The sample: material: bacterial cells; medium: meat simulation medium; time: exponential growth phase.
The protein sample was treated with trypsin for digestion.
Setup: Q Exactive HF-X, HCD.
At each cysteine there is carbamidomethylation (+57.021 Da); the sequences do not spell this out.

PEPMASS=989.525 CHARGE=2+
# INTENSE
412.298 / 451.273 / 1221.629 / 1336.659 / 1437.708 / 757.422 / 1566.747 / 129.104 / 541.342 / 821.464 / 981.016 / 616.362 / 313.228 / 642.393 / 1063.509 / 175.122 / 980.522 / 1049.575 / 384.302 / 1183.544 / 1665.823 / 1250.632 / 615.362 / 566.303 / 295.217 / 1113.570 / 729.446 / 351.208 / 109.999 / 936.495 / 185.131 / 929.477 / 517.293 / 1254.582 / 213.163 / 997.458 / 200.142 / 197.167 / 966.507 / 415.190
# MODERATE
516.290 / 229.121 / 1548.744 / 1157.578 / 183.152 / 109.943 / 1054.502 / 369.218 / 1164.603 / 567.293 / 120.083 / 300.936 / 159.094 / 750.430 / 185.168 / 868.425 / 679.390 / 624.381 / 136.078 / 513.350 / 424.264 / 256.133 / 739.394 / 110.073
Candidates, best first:
#1 KALVETN(deam)GDIDAAIDYLR - 0.99
Modified residues: deamidation on N7
Formula: C86H140N22O31
Theoretical neutral mass: 1977.0055 Da
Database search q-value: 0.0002
From protein: Elongation factor Ts (tsf, A0A1D2K631)
Position in protein: 25-42
Taxon: Brochothrix thermosphacta
Order not shown by the fragments: K1-A2, Y16-L17
Ions assigned: 136.078 [Imm-Y] | 175.122 [y1] | 185.131 [int(AL)] | 185.168 [int(LV-CO)] | 200.142 [b2] | 213.163 [int(LV)] | 229.121 [int(VE)] | 295.217 [b3-H2O] | 313.228 [b3] | 384.302 [a4] | 412.298 [b4] | 415.190 [int(DIDA)] | 451.273 [y3] | 513.350 [a5] | 516.290 [y9-H2O++] | 541.342 [b5] | 566.303 [y4] | 624.381 [b6-H2O] | 642.393 [b6] | 679.390 [y5] | 750.430 [y6] | 757.422 [b7] | 821.464 [y7] | 929.477 [b9] | 936.495 [y8] | 980.522 [parent-H2O++] | 981.016 [parent-NH3++] | 1049.575 [y9] | 1157.578 [b11] | 1164.603 [y10] | 1221.629 [y11] | 1336.659 [y12] | 1437.708 [y13] | 1548.744 [y14-H2O] | 1566.747 [y14] | 1665.823 [y15]